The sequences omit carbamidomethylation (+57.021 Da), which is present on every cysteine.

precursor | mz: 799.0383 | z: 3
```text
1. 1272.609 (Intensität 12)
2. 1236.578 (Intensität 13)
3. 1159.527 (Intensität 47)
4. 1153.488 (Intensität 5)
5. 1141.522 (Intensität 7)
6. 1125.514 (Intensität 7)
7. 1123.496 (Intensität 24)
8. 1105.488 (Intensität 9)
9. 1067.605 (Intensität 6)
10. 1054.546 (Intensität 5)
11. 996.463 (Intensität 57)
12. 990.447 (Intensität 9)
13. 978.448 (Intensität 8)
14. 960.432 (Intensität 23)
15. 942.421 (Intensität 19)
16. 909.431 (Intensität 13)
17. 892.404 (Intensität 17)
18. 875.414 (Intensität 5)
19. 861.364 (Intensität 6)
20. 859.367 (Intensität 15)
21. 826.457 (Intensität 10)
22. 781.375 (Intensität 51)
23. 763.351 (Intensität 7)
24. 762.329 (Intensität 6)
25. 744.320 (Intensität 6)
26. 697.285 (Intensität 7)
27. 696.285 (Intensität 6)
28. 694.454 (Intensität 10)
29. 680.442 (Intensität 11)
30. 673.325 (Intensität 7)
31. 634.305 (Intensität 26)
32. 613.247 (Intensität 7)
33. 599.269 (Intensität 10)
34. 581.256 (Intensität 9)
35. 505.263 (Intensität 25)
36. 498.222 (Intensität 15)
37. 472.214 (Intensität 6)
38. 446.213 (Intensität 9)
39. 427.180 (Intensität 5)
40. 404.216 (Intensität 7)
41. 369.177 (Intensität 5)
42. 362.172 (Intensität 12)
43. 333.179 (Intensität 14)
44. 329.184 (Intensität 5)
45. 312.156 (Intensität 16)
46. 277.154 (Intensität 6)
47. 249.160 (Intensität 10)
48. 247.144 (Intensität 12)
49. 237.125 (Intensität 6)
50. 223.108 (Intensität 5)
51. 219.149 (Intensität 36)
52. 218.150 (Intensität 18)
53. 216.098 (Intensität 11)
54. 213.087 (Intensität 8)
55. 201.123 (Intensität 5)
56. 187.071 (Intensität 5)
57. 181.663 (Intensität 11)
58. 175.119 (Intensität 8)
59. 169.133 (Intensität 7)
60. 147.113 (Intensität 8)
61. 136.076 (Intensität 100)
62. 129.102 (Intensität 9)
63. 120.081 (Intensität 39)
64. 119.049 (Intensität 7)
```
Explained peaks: 147.11 is y1, 218.15 is y2, 333.18 is y3, 404.22 is y4, 505.26 is y5, 634.31 is y6, 781.38 is y7, 909.43 is y8, 996.46 is y9, 1159.53 is y10, 1272.61 is y11, 247.14 is b2, 362.17 is b3, 673.33 is b6, 960.43 is b9, 1123.50 is b10, 1236.58 is b11, 129.10 is y1-H2O, 201.12 is y2-NH3, 892.40 is y8-NH3, 446.21 is y8-H2O++, 978.45 is y9-H2O, 1141.52 is y10-H2O, 942.42 is b9-H2O, 1105.49 is b10-H2O, 219.15 is a2, 187.07 is int GE, 213.09 is int DP, 216.10 is int SQ, 249.16 is int YL-CO, 277.15 is int YL, 312.16 is int VDP, 369.18 is int PVDG, 427.18 is int DPVD, 498.22 is int PVDGE, 599.27 is int PVDGET, 120.08 is F immonium, 136.08 is Y immonium
Leading candidate: FVDPVDGETYLYSQFETADAK, probability 0.99
Modified residues: none | Elemental formula: C109H155N23O38 | Calculated mass: 2394.0903 Da | Error: +1.1 ppm | Explained intensity: 79% | Protein: Aminopeptidase N (pepN, L7N655) | Position in protein: 116-136 | Observed mass: 2394.093 Da | Stretches of unproven order: F1-V2, P4-D6, G7-T9

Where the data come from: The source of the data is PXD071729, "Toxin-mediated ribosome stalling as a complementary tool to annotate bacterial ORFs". Species: Mycobacterium tuberculosis H37Rv. Cleaved with trypsin. Spectrometer: Orbitrap Eclipse.